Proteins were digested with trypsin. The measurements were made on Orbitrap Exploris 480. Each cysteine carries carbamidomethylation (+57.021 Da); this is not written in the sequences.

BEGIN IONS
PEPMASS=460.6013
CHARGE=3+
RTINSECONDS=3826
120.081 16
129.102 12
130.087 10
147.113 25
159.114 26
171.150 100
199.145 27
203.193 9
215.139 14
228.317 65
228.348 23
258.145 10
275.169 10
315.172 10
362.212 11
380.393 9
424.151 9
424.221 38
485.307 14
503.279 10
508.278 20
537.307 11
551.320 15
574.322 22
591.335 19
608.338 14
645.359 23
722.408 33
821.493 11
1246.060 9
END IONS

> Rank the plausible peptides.
1. VVPPTGALAAEVQK: high, 99%

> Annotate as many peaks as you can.
147.113	y1
275.169	y2
503.279	y4
574.322	y5
645.359	y6
591.335	y12++
199.145	b2
551.320	b6
129.102	y1-H2O
130.087	y1-NH3
258.145	y2-NH3
171.150	a2
424.221	PPTGA internal
537.307	PPTGAL internal

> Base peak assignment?
It is a2 at m/z 171.150: the first 2 residues (VV), charge 1+, minus CO.

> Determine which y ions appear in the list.
y1, y2, y4, y5, y6 and y12.

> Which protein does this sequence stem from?
Uncharacterized protein, YkwD family (NCTC10529_02061, A0AAX2J747), residues 83 to 96.